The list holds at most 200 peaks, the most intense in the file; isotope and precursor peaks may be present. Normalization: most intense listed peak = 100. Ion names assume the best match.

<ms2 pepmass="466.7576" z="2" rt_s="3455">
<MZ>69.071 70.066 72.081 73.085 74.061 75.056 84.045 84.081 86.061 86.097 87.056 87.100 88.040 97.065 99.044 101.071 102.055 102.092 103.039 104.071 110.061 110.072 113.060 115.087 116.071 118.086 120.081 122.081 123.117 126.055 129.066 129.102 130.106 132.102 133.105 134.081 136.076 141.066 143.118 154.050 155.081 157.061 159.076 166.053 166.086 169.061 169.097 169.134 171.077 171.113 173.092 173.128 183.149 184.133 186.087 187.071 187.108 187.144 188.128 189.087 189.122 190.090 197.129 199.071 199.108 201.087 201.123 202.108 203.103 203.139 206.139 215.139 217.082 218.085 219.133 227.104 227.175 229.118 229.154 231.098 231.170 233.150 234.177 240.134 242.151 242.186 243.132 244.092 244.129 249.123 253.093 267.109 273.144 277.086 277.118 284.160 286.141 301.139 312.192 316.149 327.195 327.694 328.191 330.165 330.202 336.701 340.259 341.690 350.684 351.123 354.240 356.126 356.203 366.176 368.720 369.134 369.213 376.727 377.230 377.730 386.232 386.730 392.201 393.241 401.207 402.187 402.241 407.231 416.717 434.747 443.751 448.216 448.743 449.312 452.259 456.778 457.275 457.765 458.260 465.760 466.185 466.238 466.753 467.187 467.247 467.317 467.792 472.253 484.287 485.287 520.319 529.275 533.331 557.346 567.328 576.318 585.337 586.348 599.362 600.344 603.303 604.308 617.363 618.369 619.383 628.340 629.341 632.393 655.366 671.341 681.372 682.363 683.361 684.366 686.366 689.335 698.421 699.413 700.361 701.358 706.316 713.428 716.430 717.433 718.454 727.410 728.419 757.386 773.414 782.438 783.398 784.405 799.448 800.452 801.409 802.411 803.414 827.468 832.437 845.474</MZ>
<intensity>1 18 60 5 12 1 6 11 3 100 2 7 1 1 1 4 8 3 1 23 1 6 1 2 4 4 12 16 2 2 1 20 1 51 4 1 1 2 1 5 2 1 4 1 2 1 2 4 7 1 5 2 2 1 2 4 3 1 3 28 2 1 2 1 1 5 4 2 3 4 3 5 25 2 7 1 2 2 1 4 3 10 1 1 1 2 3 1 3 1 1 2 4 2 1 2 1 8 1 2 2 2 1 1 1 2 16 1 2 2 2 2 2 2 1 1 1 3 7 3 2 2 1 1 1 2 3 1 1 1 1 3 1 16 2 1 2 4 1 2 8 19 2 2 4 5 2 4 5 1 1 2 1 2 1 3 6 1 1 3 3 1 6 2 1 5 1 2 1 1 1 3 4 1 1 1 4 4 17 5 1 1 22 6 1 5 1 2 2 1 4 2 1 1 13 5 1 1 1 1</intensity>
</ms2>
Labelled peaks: 132.102 y1, 233.150 y2, 617.363 y5, 716.430 y6, 845.474 y7, 217.082 b2, 316.149 b3, 472.253 b4, 585.337 b5, 700.361 b6, 350.684 b6 2+, 801.409 b7, 401.207 b7 2+, 215.139 y2-H2O, 330.165 y3-H2O, 698.421 y6-H2O, 827.468 y7-H2O, 199.071 b2-H2O, 567.328 b5-H2O, 783.398 b7-H2O, 392.201 b7-H2O 2+, 189.087 a2, 773.414 a7, 466.753 precursor 2+, 201.123 int. EV-CO, 229.118 int. EV, 484.287 int. VRLD, 72.081 imm. V, 74.061 imm. T, 84.045 imm. E-H2O, 86.097 imm. L/I, 88.040 imm. D, 102.055 imm. E, 73.085 imm. V 13C, 87.100 imm. L/I 13C, 133.105 y1 13C, 190.090 a2 13C, 218.085 b2 13C, 485.287 int. VRLD 13C, 618.369 y5 13C, 701.358 b6 13C, 717.433 y6 13C, 784.405 b7-H2O 13C, 802.411 b7 13C, 803.414 b7 13C2
Match: SEVRLDTL [99%]
Calculated mass: 931.4975 Da; Error: +3.4 ppm; Matched intensity: 48%; Bonds covered: 7 of 7; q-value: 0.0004; Protein match: Bridge-like lipid transfer protein family member 2 (BLTP2, Q14667); Taxon: Homo sapiens; Neutral mass: 931.501 Da; Order not shown by the fragments: none

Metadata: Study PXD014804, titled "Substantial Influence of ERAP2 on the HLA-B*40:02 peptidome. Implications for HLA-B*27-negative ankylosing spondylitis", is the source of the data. The sample originates from Homo sapiens. Sample details: strain: HMy2.C1R transfected with HLA-B*40:02; material: B lymphoblastoid cells; extract: HLA class I-bound peptides (W6/32 immunoaffinity, acid elution). No protease digestion was performed before the peptides were measured. For these measurements the instrument was Q Exactive and fragmentation was done by HCD.